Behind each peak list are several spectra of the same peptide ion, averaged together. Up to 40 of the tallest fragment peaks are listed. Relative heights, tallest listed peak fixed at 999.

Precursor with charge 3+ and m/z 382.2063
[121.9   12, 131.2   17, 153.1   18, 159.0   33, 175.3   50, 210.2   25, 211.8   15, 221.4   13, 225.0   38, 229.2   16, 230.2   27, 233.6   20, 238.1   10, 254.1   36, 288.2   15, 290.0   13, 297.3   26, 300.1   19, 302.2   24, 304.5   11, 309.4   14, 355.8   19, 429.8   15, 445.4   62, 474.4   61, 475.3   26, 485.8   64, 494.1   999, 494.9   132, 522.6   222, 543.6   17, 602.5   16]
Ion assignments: y1+ = 175.3, y3+ = 474.4, y6++ = 445.4, y7++ = 494.1, y8++ = 522.6, y3+ M+1 = 475.3
Putative peptide: TGPRMQWLR
Reliability: very strong
Close rivals: none
Mods: none
Chemical formula: C50H81N17O12S
Calculated mass: 1143.5971 Da
Explained intensity: 68%

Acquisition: The sample comes from Schizosaccharomyces pombe. Precursors were fragmented using CID. Low-resolution MS/MS; allow 0.5 m/z on fragment masses.